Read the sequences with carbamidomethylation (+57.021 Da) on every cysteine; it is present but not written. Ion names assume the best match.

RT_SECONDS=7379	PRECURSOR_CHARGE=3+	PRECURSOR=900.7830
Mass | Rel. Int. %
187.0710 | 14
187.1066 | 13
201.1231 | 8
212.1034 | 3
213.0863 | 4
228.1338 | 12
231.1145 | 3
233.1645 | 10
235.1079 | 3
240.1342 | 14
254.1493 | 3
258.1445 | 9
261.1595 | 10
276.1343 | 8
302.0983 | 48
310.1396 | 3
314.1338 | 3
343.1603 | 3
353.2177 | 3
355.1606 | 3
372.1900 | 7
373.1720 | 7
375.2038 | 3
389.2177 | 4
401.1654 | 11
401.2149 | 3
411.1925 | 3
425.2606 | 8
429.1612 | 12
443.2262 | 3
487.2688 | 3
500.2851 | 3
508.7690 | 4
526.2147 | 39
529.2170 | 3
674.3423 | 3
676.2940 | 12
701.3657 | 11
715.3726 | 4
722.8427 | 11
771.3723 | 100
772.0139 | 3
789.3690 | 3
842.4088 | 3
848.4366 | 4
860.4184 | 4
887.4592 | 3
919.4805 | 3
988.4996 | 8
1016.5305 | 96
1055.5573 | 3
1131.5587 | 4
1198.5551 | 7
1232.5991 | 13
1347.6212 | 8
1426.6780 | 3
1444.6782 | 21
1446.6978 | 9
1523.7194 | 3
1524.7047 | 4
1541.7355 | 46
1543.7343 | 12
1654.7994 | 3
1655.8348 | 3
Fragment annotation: 425.26 y3; 701.37 y5; 848.44 y6; 919.48 y7; 1016.53 y8; 508.77 y8++; 1131.56 y9; 1232.60 y10; 1347.62 y11; 1444.68 y12; 722.84 y12++; 1541.74 y13; 771.37 y13++; 1654.80 y14; 187.07 b2; 302.10 b3; 401.17 b4; 529.22 b5; 676.29 b6; 789.37 b7; 860.42 b8; 1426.68 y12-H2O; 1523.72 y13-H2O; 1524.70 y13-NH3; 842.41 b8-H2O; 1198.56 b22-NH3++; 373.17 a4; 187.11 int SV; 213.09 int PD; 228.13 int VQ; 233.16 int FL-CO; 240.13 int ASV-H2O; 258.14 int ASV; 261.16 int FL; 276.13 int QF; 310.14 int PPD; 314.13 int PDT; 343.16 int DVQ; 375.20 int VQF; 389.22 int QFL; 429.16 int PDTD; 526.21 int PPDTD
Top hit: DADVQFLASVLPPDTDPAFFEHLR
ID confidence: almost certain
Could also be: none found
PTMs: none; Elemental formula: C124H182N30O38; Calculated monoisotopic mass: 2699.3231 Da; Error: +1.5 ppm; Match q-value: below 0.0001; Protein's organism: Homo sapiens; Observed mass: 2699.327 Da; Stretches of unproven order: D1-A2, S9-V10, F20-E21, H22-R24

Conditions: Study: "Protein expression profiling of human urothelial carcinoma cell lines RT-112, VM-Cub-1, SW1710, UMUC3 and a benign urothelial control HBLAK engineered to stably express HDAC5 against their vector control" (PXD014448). Sample from Homo sapiens. Digest: trypsin. Tandem mass spectra were obtained on Q Exactive by means of HCD fragmentation.